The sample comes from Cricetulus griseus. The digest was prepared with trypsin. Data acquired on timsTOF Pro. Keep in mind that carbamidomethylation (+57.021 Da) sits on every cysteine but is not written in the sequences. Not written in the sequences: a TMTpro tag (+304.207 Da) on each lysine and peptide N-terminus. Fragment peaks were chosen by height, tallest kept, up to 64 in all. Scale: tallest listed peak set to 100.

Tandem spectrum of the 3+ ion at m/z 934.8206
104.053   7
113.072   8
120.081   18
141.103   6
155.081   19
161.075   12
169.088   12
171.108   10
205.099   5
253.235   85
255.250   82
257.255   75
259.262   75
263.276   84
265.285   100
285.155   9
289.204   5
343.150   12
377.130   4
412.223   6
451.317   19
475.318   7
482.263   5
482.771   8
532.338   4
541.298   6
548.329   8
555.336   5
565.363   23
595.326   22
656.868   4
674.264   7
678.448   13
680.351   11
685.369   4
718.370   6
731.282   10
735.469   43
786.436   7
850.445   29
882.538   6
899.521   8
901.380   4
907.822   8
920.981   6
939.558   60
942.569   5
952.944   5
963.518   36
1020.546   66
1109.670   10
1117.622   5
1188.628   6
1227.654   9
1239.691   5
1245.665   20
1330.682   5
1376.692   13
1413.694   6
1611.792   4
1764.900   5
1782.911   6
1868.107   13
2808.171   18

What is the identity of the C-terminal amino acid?
It is lysine (K).

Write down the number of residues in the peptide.
The peptide is 23 residues long.

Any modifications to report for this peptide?
Modified: yes (oxidation on M4).

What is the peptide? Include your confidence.
- GIGM(+15.99)GNLGPAGMGMEGIGFGINK (99%)

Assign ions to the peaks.
immonium M 104.05, immonium F 120.08, int GNL 285.16, int GMGM 377.13, y1 451.32, b2 475.32, b3 532.34, y2-NH3 548.33, y8^2+ 555.34, y2 565.36, y3 678.45, y10^2+ 685.37, y4 735.47, b6 850.45, y5 882.54, b7-CH4SO 899.52, y6 939.56, b7 963.52, b8 1020.55, y8 1109.67, b10 1188.63, b11-H2O 1227.65, b11 1245.67, b12 1376.69, y15-H2O 1764.90, y15 1782.91